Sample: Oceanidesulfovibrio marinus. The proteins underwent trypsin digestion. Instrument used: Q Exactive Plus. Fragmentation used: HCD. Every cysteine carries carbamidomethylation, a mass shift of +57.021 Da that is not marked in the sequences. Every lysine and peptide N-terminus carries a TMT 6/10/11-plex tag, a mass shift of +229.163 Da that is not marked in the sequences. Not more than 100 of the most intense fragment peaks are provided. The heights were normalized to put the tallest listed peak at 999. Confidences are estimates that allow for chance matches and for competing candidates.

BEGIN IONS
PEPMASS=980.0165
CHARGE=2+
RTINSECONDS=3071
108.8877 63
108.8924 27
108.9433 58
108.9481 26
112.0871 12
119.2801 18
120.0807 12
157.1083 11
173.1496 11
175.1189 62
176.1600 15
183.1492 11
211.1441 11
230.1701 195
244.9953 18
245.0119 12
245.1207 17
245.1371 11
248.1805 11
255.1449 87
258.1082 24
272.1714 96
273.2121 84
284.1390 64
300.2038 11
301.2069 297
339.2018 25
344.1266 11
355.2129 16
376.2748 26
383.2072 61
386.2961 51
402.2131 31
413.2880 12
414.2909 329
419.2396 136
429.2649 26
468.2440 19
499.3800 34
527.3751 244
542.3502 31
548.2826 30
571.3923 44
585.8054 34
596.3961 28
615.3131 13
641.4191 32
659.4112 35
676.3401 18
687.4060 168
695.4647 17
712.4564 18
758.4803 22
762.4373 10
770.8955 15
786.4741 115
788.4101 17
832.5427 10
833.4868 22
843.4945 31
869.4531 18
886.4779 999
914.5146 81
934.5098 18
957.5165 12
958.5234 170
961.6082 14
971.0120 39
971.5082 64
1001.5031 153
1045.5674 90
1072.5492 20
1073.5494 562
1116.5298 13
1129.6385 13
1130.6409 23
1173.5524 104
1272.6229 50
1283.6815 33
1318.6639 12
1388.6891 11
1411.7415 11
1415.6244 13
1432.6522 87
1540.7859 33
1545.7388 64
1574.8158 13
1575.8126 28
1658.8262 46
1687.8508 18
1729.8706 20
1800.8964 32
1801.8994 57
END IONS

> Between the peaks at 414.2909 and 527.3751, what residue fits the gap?
Here the gap is 113.0842, a match for leucine or isoleucine (L/I) with its residue mass of 113.0841.

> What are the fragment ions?
  112.09 imm. R-NH3
  120.08 imm. F
  157.11 y1-H2O
  175.12 y1
  183.15 int(PL-CO)
  211.14 int(PL)
  230.17 tag ion
  255.14 y2-NH3
  258.11 int(QE)
  272.17 y2
  273.21 a1
  301.21 b1
  339.20 int(PLQ)
  386.30 a2
  402.21 y3-NH3
  414.29 b2
  419.24 y3
  468.24 int(PLQE)
  499.38 a3
  527.38 b3
  548.28 y4
  615.31 int(PLQEF)
  659.41 a4
  676.34 y5
  687.41 b4
  758.48 a5
  786.47 b5
  843.49 b6
  869.45 y7-NH3
  886.48 y7
  958.52 b7
  971.01 p-H2O++
  971.51 p-NH3++
  1001.50 y8
  1073.55 b8
  1116.53 y9
  1173.55 y10
  1272.62 y11
  1283.68 b10
  1411.74 b11
  1415.62 y12-NH3
  1432.65 y12
  1540.79 b12
  1545.74 y13
  1658.83 y14
  1687.85 b13

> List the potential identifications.
ALLCVGDDPLQEFPR
Posterior probability: 0.99
Also possible: none
Likely co-fragmented peptide: AQLVASDPDFDIAVLR (2+, m/z 980.05): b2 429.26, b3 542.35, y5 571.39, b4 641.42, b5 712.46, y7 833.49, b7 914.51, y9 1045.57, y12 1318.66, b11 1388.69